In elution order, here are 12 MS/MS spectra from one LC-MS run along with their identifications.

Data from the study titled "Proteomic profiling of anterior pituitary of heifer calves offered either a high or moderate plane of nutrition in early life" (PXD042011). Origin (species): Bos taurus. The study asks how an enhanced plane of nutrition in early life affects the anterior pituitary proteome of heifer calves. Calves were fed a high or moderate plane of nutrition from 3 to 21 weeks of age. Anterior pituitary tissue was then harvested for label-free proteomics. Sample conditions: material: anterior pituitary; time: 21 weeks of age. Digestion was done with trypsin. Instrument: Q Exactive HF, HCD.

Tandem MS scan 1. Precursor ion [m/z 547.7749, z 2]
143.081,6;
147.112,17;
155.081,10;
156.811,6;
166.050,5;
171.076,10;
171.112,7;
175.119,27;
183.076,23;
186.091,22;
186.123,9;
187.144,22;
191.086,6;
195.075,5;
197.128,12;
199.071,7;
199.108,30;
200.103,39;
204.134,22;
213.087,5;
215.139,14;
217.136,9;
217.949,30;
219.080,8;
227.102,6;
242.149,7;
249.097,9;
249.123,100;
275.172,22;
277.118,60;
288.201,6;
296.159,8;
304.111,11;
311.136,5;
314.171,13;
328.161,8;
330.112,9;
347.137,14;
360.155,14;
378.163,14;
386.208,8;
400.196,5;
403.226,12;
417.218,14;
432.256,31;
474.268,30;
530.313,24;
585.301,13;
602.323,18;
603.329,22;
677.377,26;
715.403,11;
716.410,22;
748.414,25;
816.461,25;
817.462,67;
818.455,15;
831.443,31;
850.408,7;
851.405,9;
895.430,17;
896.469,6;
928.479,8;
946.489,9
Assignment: AQM(ox)AFLNQR
Certainty: very high
Monoisotopic mass: 1093.5339 Da | Error: +1.3 ppm | Matched intensity: 23%
Assigned peaks: b2 at 200.10, y7-CH4SO at 831.44, y1 at 175.12, y5 at 677.38, y6 at 748.41, y4 at 530.31, b2-NH3 at 183.08, y7 at 895.43, b3 at 347.14, y3 at 417.22, b3-NH3 at 330.11, y3-NH3 at 400.20

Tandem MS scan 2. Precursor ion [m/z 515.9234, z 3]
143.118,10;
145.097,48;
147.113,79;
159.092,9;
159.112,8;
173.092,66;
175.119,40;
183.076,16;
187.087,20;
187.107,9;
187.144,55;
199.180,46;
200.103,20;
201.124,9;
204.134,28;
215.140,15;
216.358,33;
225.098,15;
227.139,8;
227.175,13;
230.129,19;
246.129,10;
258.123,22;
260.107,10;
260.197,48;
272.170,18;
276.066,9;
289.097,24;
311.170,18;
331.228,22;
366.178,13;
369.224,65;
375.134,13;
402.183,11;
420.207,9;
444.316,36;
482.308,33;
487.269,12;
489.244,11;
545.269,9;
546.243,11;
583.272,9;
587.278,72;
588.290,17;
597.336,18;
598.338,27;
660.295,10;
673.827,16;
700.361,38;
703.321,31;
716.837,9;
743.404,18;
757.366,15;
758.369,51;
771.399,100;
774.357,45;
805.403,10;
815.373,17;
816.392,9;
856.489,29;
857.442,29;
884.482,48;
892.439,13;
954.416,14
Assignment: IIDLHNQEYSEGK
Certainty: high
Monoisotopic mass: 1544.7471 Da | Error: +0.8 ppm | Matched intensity: 15%
Assigned peaks: y1 at 147.11, a2 at 199.18, y2 at 204.13, y8 at 954.42, b2 at 227.18, y9++ at 546.24, y11++ at 660.30, y2-NH3 at 187.11, y4 at 420.21, y5 at 583.27, y12++ at 716.84

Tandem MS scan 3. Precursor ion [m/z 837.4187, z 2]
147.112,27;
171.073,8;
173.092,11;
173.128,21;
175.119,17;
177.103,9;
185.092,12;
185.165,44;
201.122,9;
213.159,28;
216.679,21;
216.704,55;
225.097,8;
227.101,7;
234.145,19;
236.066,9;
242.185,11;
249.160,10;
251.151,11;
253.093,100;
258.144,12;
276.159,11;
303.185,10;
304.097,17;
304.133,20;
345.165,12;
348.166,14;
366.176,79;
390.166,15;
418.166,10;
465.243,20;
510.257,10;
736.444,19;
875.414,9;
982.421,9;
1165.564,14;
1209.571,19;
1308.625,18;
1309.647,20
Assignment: DHLVTAYNHLFESK
Certainty: high
Monoisotopic mass: 1672.8209 Da | Error: +1.2 ppm | Matched intensity: 38%
Assigned peaks: b2 at 253.09, b3 at 366.18, y1 at 147.11, b4 at 465.24, y2 at 234.15, y10 at 1209.57, b3-H2O at 348.17, y4 at 510.26, a2 at 225.10

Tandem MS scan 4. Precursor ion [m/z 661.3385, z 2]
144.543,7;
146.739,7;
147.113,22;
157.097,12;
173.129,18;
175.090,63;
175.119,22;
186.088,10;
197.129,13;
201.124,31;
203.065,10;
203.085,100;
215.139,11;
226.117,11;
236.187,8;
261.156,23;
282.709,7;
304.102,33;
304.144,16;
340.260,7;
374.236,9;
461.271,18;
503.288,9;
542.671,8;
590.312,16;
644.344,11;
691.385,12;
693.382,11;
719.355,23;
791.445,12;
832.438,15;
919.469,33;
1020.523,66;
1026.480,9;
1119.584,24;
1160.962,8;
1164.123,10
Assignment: AMVTSLEESLNK
Certainty: very high
Monoisotopic mass: 1320.6595 Da | Error: +2.2 ppm | Matched intensity: 63%
Assigned peaks: b2 at 203.09, y9 at 1020.52, a2 at 175.09, y8 at 919.47, int VT at 201.12, y10 at 1119.58, y6 at 719.36, y2 at 261.16, y1 at 147.11, int VT-CO at 173.13, y4 at 461.27, y5 at 590.31, y7 at 832.44, y3 at 374.24

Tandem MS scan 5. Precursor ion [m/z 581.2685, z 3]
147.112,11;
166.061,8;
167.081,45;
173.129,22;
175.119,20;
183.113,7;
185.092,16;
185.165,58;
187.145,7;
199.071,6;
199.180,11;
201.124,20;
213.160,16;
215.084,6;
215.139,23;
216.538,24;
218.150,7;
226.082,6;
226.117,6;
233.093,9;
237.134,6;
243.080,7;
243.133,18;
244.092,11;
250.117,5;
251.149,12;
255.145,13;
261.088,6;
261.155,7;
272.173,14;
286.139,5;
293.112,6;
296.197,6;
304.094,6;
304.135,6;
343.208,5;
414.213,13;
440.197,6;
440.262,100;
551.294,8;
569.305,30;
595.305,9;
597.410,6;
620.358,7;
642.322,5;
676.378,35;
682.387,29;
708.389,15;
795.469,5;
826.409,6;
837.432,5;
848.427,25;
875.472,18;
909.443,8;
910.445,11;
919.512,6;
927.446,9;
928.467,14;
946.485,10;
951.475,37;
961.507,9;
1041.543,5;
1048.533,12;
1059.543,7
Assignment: EMENYEAPFHYLAK
Certainty: high
Monoisotopic mass: 1740.7818 Da | Error: +1.1 ppm | Matched intensity: 9%
Assigned peaks: y2-NH3 at 201.12, y7 at 875.47, y1 at 147.11, a2 at 233.09, y2 at 218.15, b2-H2O at 243.08, b2 at 261.09
Probably mixed in: IHYLDTTTLIEPAPR/3 at m/z 580.65, with y1 at 175.12, b2 at 251.15, y2 at 272.17, y3 at 343.21, b3 at 414.21, y4 at 440.26, y5 at 569.31, b5 at 642.32, y6 at 682.39, y7 at 795.47

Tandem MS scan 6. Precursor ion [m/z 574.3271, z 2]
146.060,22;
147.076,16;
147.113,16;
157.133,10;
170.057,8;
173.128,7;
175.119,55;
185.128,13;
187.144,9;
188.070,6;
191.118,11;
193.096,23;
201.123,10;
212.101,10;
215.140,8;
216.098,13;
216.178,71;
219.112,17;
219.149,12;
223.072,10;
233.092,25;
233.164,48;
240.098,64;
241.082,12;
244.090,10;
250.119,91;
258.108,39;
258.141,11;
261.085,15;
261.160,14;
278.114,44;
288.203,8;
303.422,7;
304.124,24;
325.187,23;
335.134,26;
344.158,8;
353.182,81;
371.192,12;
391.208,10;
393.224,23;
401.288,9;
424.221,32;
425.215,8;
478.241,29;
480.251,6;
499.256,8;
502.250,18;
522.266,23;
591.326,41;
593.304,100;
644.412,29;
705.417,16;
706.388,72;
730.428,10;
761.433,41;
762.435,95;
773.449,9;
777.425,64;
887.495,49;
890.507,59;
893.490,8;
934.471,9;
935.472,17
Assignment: LFNEATAIIR
Certainty: high
Monoisotopic mass: 1146.6397 Da | Error: -0.1 ppm | Matched intensity: 13%
Assigned peaks: y1 at 175.12, y8 at 887.50, a2 at 233.16, y6 at 644.41, b2 at 261.16, y3 at 401.29, y7 at 773.45, y2 at 288.20
Probably mixed in: EQLAIAEFAR/2 at m/z 574.31, with b2 at 258.11, b3 at 371.19, y3 at 393.22, y4 at 522.27, y5 at 593.30, y6 at 706.39, y7 at 777.43, y8 at 890.51

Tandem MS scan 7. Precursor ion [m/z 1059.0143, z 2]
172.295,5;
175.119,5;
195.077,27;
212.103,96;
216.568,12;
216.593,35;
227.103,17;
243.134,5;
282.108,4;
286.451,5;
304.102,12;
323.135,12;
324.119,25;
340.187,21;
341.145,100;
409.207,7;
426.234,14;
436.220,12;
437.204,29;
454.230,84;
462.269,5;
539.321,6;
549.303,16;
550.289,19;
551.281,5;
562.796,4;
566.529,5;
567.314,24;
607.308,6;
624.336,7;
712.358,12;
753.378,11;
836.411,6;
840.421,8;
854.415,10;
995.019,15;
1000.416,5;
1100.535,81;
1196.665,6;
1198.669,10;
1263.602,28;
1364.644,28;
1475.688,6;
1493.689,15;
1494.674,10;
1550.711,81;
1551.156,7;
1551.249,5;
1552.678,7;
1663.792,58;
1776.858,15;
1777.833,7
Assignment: NPEIIGETYPYQYSSSIR
Certainty: very high
Monoisotopic mass: 2116.0113 Da | Error: +1.3 ppm | Matched intensity: 82%
Assigned peaks: b3 at 341.15, b2 at 212.10, b4 at 454.23, y9 at 1100.54, y13 at 1550.71, y14 at 1663.79, b4-NH3 at 437.20, y11 at 1364.64, y10 at 1263.60, b2-NH3 at 195.08, b3-NH3 at 324.12, b5 at 567.31, int PEI at 340.19, b5-NH3 at 550.29, int PE at 227.10, y5 at 549.30, y12 at 1493.69, a4 at 426.23, b3-H2O at 323.14, b4-H2O at 436.22, y6 at 712.36, b7 at 753.38, y7 at 840.42, b6 at 624.34, b8-H2O at 836.41, b6-NH3 at 607.31, a5 at 539.32, y12-H2O at 1475.69, y4 at 462.27, int EI at 243.13, y1 at 175.12

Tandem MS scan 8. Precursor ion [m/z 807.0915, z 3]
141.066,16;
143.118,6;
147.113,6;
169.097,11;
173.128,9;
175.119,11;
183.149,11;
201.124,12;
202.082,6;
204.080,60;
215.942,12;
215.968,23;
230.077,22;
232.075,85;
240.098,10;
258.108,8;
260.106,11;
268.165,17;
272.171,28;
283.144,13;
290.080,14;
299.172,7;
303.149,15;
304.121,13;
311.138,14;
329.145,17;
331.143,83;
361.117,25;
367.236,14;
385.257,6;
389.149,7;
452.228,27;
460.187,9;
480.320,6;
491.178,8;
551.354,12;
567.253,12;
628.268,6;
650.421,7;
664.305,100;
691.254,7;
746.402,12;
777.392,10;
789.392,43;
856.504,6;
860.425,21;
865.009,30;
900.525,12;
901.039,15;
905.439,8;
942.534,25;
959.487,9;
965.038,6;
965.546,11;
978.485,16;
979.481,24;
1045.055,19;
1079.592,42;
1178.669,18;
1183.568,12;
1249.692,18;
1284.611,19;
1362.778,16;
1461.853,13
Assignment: C(cam)AVC(cam)EAPAVVIAVHSQTIQIPR
Certainty: very high
Monoisotopic mass: 2418.2512 Da | Error: +0.6 ppm | Matched intensity: 54%
Assigned peaks: b2 at 232.08, b3 at 331.14, a2 at 204.08, y9 at 1079.59, y16++ at 865.01, y2 at 272.17, int C(cam)EA at 361.12, y8 at 942.53, y19++ at 1045.06, y11 at 1249.69, y10 at 1178.67, int PAV at 268.17, y12 at 1362.78, a3 at 303.15, int PAVV at 367.24, int C(cam)E at 290.08, y13 at 1461.85, y17++ at 900.53, int PAVVIA at 551.35, int VC(cam) at 260.11, y1 at 175.12, y18++ isotope at 965.55, int AP at 169.10, int AVC(cam)E at 460.19, b4 at 491.18, b6 at 691.25, int VC(cam)E at 389.15, int PAVVI at 480.32, y3 at 385.26, y18++ at 965.04, y16-NH3++ at 856.50

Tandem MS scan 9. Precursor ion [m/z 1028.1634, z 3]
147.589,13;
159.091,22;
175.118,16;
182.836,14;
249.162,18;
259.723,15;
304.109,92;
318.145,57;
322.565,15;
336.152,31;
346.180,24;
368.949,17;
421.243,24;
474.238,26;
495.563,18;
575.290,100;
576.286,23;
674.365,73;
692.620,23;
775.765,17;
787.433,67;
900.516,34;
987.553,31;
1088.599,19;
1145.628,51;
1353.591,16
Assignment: ATYIGTSNWSGSYFTETAGTSLLVTQNGR
Certainty: high
Monoisotopic mass: 3081.4680 Da | Error: +0.1 ppm | Matched intensity: 64%
Assigned peaks: y5 at 575.29, y6 at 674.37, y7 at 787.43, b3-H2O at 318.15, y11 at 1145.63, y8 at 900.52, y9 at 987.55, b3 at 336.15, y4 at 474.24, y3 at 346.18, imm W at 159.09, y10 at 1088.60, y1 at 175.12

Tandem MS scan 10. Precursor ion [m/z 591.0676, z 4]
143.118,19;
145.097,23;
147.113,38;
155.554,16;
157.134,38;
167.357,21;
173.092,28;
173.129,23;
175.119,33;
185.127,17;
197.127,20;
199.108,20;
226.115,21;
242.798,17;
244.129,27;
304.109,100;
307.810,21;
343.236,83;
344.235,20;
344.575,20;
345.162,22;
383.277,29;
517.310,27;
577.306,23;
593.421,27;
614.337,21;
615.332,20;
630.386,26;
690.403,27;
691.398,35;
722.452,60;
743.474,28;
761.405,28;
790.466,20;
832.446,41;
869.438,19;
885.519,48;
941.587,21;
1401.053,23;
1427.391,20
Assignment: LRLPLEYMAIC(cam)ALC(cam)AKDPVK
Certainty: high
Monoisotopic mass: 2360.2419 Da | Error: -0.2 ppm | Matched intensity: 26%
Assigned peaks: y3 at 343.24, b6 at 722.45, b7 at 885.52, y1 at 147.11, b3 at 383.28, b5 at 593.42, int AIC(cam) at 345.16
Probably mixed in: RNPFVFAPTLLTVAAR/3 at m/z 591.68, with y1 at 175.12, y5 at 517.31, y7 at 743.47, b6 at 761.41, b7 at 832.45

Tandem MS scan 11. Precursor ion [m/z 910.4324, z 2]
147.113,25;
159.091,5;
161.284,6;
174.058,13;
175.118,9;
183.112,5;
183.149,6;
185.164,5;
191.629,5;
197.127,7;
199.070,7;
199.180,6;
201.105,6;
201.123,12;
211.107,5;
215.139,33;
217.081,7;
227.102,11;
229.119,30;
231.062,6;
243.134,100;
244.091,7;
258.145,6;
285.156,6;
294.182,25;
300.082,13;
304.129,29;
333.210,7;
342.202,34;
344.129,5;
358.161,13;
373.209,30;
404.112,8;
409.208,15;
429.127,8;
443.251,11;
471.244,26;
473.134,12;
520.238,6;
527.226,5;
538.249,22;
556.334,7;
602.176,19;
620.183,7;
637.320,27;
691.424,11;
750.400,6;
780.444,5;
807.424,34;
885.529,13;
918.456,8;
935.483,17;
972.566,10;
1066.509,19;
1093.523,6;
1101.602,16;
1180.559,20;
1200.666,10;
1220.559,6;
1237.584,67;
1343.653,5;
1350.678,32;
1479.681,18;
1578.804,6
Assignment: (ac)-MDDSEVESPASILASVK
Certainty: high
Monoisotopic mass: 1818.8557 Da | Error: -3.0 ppm | Matched intensity: 15%
Assigned peaks: y1 at 147.11, b5-H2O at 602.18, y11 at 1101.60, b1 at 174.06, y9 at 885.53, b4-H2O at 473.13, y12 at 1200.67, y10 at 972.57, b3 at 404.11, b5 at 620.18, y3 at 333.21
Probably mixed in: LEVELGNMQGLVEDFK/2 at m/z 910.96, with b2 at 243.13, y2 at 294.18, b3 at 342.20, y3 at 409.21, b4 at 471.24, y4 at 538.25, y5 at 637.32, y6 at 750.40, y7 at 807.42, y8 at 935.48, y10 at 1180.56, y11 at 1237.58

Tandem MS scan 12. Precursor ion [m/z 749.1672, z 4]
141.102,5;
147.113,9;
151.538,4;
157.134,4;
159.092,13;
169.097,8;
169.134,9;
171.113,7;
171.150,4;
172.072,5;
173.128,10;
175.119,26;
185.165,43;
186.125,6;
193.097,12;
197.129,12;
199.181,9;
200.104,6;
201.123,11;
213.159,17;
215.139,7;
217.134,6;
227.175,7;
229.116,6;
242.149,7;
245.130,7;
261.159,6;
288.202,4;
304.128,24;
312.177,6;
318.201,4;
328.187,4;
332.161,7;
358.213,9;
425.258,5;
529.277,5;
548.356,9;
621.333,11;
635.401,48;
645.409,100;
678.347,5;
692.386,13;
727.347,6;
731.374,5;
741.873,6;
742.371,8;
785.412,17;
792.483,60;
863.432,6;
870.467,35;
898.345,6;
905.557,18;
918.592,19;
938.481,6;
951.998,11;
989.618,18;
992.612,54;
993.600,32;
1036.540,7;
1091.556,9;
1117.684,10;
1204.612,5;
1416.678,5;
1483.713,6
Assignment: VVGRPHPHLQYVDALGYVSLFPFLLR
Certainty: high
Monoisotopic mass: 2992.6440 Da | Error: -1.4 ppm | Matched intensity: 44%
Assigned peaks: y5 at 645.41, y6 at 792.48, b16++ at 870.47, y1 at 175.12, y7 at 905.56, b14++ at 785.41, b12++ at 692.39, int SL at 201.12, b17++ at 952.00, int SL-CO at 173.13, int LFP at 358.21, int LL-CO at 199.18, y4 at 548.36, int LG at 171.11, b19-NH3++ at 1036.54, int LL at 227.18, int FP at 245.13, int LQ at 242.15, int FP-CO at 217.13, int LF at 261.16, y2 at 288.20, a2 at 171.15